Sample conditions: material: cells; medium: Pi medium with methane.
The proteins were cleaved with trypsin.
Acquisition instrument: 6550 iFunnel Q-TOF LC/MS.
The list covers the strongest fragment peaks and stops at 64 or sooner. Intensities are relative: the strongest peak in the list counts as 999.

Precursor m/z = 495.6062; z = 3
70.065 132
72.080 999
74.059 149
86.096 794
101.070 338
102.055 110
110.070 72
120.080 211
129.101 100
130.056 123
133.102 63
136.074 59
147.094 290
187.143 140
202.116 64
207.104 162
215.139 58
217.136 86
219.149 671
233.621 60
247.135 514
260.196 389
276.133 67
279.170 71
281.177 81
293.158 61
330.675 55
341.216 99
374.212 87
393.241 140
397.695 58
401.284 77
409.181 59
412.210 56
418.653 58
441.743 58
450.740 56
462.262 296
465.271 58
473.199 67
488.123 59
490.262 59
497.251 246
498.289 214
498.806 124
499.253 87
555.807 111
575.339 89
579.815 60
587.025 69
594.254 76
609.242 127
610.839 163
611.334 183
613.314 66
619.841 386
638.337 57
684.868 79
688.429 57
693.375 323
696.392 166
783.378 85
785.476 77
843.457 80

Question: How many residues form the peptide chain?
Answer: The peptide is 13 residues long.

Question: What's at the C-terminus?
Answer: Residue: lysine (K).

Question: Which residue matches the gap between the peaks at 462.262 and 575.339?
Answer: A gap of 113.077 fits leucine or isoleucine (L/I), residue mass 113.084.

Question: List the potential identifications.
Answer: VFQTHSPIISDIK (99%)

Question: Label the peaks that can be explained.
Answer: Imm-P at 70.065 | Imm-V at 72.080 | y1++ at 74.059 | Imm-L/I at 86.096 | Imm-Q at 101.070 | Imm-H at 110.070 | Imm-F at 120.080 | y1-H2O+ at 129.101 | a2+ at 219.149 | y2+ at 260.196 | int. FQ at 276.133 | y5-H2O++ at 279.170 | y7++ at 393.241 | y4+ at 462.262 | b10++ at 555.807 | y5+ at 575.339 | y11-H2O++ at 610.839 | y11-NH3++ at 611.334 | b5+ at 613.314 | y11++ at 619.841 | y12-NH3++ at 684.868 | y6+ at 688.429 | y12++ at 693.375 | y7+ at 785.476

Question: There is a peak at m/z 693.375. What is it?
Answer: Ion: y12++. m/z: 693.375. Corresponds to the last 12 residues (FQTHSPIISDIK), charge 2+.

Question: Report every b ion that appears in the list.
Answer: b5 and b10.